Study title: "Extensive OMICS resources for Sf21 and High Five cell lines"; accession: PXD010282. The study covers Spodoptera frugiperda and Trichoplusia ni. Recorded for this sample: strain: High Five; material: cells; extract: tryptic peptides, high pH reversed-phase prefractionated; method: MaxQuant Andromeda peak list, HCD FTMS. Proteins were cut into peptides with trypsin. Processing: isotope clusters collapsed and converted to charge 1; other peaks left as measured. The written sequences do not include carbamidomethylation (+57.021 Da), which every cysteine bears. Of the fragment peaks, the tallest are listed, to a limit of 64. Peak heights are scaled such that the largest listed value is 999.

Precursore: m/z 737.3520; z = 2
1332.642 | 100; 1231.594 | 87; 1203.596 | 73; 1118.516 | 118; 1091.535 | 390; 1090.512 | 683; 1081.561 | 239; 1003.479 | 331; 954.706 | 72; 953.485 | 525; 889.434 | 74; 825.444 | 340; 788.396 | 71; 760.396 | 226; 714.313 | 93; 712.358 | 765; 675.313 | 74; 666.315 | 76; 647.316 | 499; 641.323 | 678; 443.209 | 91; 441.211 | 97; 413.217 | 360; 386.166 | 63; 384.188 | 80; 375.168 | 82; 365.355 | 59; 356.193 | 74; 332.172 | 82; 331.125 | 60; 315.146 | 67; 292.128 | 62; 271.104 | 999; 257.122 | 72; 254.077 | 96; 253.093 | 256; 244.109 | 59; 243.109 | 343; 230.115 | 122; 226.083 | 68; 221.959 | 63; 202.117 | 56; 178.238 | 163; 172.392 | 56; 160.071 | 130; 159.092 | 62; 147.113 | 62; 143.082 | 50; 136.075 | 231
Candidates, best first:
* [Formyl]-NQLSNEISFHEK, 0.80
Measured neutral mass: 1472.689 Da
Interpreted peaks: {"y1": 147.113, "a2": 243.109, "b2-H2O": 253.093, "b2-NH3": 254.077, "b2": 271.104, "internal SNE": 331.125, "a3": 356.193, "b3": 384.188, "y3": 413.217, "y5": 647.316, "b6": 714.313, "y6": 760.396, "y7": 889.434, "y8": 1003.479, "y9": 1090.512, "y10": 1203.596}